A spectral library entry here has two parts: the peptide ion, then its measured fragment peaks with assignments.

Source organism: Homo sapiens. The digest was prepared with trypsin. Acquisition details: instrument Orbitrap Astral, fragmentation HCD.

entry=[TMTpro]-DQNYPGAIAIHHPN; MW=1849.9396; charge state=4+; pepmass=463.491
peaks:
[110.071, 22] "imm H",
[119.049, 7],
[136.076, 100] "imm Y",
[155.081, 25] "PG internal",
[157.133, 4],
[213.087, 6] "y2-NH3",
[226.118, 34] "PGA internal",
[230.113, 37] "y2",
[258.097, 5],
[275.125, 18] "HH internal",
[305.215, 7] "cleaved tag",
[311.207, 12],
[322.185, 8] "AIH internal",
[339.202, 6] "PGAI internal",
[344.122, 5],
[349.161, 6] "y3-H2O",
[367.172, 12] "y3",
[373.176, 10],
[382.244, 5],
[388.208, 8] "IHH internal",
[410.238, 12] "PGAIA internal",
[420.241, 41] "b1",
[431.251, 8],
[437.267, 14],
[459.246, 11] "AIHH internal",
[465.248, 5] "y9(2+)",
[504.230, 8] "y4",
[513.776, 21] "y10(2+)",
[520.305, 5] "a2",
[548.299, 35] "b2",
[617.316, 10] "y5",
[634.347, 11] "a3",
[645.318, 5] "b3-NH3",
[660.382, 7],
[662.343, 65] "b3",
[688.352, 13] "y6",
[700.391, 7],
[797.439, 8],
[825.408, 5] "b4",
[929.496, 6] "y9"
Match confidence: 99%

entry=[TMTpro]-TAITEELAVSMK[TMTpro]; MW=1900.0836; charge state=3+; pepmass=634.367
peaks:
[120.081, 56],
[143.118, 13],
[213.087, 15] "TE-H2O internal",
[231.097, 31] "TE internal",
[258.145, 14] "AVS internal",
[259.091, 42] "EE internal",
[274.689, 23],
[284.125, 20],
[305.213, 16] "cleaved tag",
[308.672, 12],
[314.683, 19],
[337.213, 27],
[346.218, 13],
[360.140, 29] "TEE internal",
[365.213, 22],
[401.733, 45],
[410.739, 14],
[451.319, 100] "y1",
[452.313, 25],
[475.260, 25],
[477.300, 45] "b2",
[521.288, 25],
[528.782, 13],
[548.371, 52],
[562.387, 17] "a3",
[582.360, 51] "y2",
[590.382, 95] "b3",
[650.346, 17],
[668.355, 37],
[669.391, 89] "y3",
[673.419, 30] "b4-H2O",
[691.427, 56] "b4",
[729.416, 22],
[768.458, 31] "y4",
[820.474, 47] "b5",
[839.495, 21] "y5",
[872.457, 12],
[949.515, 80] "b6",
[987.471, 41],
[1062.598, 16] "b7"
Match confidence: 99%